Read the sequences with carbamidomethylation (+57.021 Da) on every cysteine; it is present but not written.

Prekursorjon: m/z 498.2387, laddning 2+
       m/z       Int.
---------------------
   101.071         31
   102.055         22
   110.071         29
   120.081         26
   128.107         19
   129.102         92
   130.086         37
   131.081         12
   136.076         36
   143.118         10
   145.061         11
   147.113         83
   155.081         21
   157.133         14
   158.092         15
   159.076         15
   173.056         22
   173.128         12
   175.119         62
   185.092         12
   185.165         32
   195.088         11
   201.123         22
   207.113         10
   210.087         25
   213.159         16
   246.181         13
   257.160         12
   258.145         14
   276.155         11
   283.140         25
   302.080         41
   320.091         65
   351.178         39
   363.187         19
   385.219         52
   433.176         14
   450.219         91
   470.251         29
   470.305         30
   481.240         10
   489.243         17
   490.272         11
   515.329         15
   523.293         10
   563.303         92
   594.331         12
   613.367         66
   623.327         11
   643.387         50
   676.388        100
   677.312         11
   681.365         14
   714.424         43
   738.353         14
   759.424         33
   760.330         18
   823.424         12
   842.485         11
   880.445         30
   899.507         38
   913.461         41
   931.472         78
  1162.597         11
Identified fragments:
| m/z | ion |
|---|---|
| 147.113 | y1 +K |
| 276.155 | y2 +E |
| 363.187 | y3 +S |
| 450.219 | y4 +S |
| 563.303 | y5 +L |
| 676.388 | y6 +L |
| 823.424 | y7 +M[Oxidation] |
| 880.445 | y8 +G |
| 173.056 | b2 +N[Deamidated]G |
| 320.091 | b3 +M[Oxidation] |
| 433.176 | b4 +L |
| 129.102 | y1-H2O |
| 130.086 | y1-NH3 |
| 258.145 | y2-H2O |
| 759.424 | y7-CH4SO |
| 302.080 | b3-H2O |
| 145.061 | a2 |
| 102.055 | Imm-E |
Peptide candidates:
  N[Deamidated]GM[Oxidation]LLSSEK, 0.99
Modifications: deamidation on N1 and oxidation on M3
Molecular formula: C40H70N10O17S
Error: -1.3 ppm
Intensity explained: 42%
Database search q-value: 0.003
Residues the ladder does not order: none

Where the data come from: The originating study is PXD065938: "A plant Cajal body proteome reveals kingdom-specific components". Sample source (organism): Nicotiana benthamiana. Sample conditions: material: leaf nuclear fractions and isolated Cajal bodies; extract: fluorescence-activated sorted nuclei and particles, crosslink reversed; method: label-free, Orbitrap Exploris 480, top20 HCD; pooled peak list. enzyme=trypsin. Fragment m/z values are singly charged equivalents where a charge could be assigned, and as recorded otherwise.